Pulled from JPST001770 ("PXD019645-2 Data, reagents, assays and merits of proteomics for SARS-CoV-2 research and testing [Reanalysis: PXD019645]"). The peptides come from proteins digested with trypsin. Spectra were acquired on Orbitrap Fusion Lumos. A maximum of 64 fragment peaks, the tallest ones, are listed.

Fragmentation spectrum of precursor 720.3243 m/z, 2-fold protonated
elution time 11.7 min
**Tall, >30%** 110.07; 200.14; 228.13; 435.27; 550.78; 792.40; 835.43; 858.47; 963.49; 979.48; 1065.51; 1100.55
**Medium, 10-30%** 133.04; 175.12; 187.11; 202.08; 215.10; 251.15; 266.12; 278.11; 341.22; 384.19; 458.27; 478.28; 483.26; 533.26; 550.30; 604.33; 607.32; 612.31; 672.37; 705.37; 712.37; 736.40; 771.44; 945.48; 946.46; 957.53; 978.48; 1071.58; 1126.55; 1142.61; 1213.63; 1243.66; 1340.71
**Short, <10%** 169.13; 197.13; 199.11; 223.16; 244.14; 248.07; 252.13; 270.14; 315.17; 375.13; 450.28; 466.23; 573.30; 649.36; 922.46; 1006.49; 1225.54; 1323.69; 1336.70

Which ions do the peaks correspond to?
175.12 y1, 604.33 y5, 705.37 y6, 792.40 y7, 978.48 y8, 1065.51 y9, 533.26 y9²⁺, 1225.54 y10, 215.10 b2, 375.13 b3, 187.11 a2, 133.04 Imm-C(cam)

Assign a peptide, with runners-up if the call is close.
#1 DVC[+57.0215]SWSTGMQLR, near certain, 99%

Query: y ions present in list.
y1, y5, y6, y7, y8, y9 and y10.